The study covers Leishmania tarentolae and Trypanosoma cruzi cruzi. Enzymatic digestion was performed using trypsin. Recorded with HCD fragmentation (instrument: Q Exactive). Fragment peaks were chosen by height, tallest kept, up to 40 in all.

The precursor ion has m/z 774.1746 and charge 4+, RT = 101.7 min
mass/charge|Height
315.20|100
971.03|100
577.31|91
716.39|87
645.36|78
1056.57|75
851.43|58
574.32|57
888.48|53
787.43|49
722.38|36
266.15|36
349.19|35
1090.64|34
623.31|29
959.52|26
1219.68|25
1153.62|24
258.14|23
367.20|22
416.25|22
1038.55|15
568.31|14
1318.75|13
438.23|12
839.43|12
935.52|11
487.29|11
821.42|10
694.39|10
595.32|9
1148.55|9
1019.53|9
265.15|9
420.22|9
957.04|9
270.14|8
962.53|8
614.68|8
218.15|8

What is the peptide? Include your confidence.
SGLLDHVEPAEKIRNPLAPPATAAASATPAK
Est. probability: 99%
Runners-up: n/a

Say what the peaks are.
y2 218.15 | b3 258.14 | internal APP 266.15 | internal PAT 270.14 | y3 315.20 | internal PPAT 367.20 | y4 416.25 | internal PPATA 438.23 | y5 487.29 | y13-H2O++ 568.31 | y6 574.32 | y13++ 577.31 | a6 595.32 | b6 623.31 | y7 645.36 | a7 694.39 | y8 716.39 | b7 722.38 | y9 787.43 | b8 851.43 | y10 888.48 | b17++ 935.52 | y11 959.52 | b18-NH3++ 962.53 | b18++ 971.03 | y12-H2O 1038.55 | y12 1056.57 | y13 1153.62